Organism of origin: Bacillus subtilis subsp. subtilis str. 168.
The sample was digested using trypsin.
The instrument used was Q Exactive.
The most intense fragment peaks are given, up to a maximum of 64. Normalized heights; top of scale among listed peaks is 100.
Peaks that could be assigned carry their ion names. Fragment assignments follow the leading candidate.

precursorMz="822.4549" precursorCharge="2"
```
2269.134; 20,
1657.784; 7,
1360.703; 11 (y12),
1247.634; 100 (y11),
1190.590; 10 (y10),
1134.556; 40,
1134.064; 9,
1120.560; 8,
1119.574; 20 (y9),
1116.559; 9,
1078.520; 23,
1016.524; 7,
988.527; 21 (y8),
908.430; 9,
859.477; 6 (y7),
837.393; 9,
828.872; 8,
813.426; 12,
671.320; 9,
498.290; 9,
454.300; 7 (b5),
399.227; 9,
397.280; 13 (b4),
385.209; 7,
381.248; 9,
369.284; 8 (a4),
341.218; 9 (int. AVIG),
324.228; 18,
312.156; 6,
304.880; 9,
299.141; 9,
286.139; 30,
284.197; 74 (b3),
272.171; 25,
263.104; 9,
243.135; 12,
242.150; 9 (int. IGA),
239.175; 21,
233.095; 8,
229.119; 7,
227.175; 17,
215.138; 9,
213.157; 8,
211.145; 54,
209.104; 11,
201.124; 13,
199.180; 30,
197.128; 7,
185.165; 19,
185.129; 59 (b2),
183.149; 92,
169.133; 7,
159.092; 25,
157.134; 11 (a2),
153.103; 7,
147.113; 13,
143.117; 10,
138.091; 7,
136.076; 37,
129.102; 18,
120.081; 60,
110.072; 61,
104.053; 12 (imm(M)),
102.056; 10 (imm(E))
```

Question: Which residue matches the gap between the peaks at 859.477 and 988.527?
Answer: The interval measures 129.050 and matches glutamate (E), residue mass 129.043.

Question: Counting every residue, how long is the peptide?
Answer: It has 15 residues.

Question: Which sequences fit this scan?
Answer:
#1 LAVIGAMEEEVTILR	very strong, 99%

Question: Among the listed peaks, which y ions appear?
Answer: y7, y8, y9, y10, y11 and y12.

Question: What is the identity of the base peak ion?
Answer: The peak at m/z 1247.634 belongs to y11, i.e. the last 11 residues (GAMEEEVTILR), charge 1+.